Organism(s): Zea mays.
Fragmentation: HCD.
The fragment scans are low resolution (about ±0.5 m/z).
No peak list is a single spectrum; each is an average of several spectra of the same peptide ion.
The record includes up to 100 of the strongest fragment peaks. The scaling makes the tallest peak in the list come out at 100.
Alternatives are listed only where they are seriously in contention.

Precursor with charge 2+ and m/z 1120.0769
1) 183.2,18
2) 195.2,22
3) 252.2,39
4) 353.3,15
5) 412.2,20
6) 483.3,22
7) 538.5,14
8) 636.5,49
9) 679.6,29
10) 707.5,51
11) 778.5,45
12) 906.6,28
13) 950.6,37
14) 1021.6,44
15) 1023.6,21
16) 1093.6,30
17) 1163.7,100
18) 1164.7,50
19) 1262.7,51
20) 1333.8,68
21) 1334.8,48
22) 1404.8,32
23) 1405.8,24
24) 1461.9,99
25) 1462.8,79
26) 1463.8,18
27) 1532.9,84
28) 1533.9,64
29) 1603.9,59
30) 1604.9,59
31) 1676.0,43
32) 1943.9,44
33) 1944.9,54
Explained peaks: 195.2 [b2], 636.5 [b7], 679.6 [a8], 707.5 [b8], 778.5 [b9], 906.6 [b11], 950.6 [y9], 1021.6 [y10], 1163.7 [y12], 1164.7 [y12 13C], 1262.7 [y13], 1333.8 [y14], 1334.8 [y14 13C], 1404.8 [y15], 1405.8 [y15 13C], 1461.9 [y16], 1462.8 [y16 13C], 1532.9 [y17], 1533.9 [y17 13C], 1603.9 [y18], 1604.9 [y18 13C], 1943.9 [y22], 1944.9 [y22 13C]
Best match: PPTPTAAAAGAAVAAASAAEQAAFR - fairly confident
Mods: none; Calculated mass: 2238.1393 Da; Cleavages seen: 11 of 24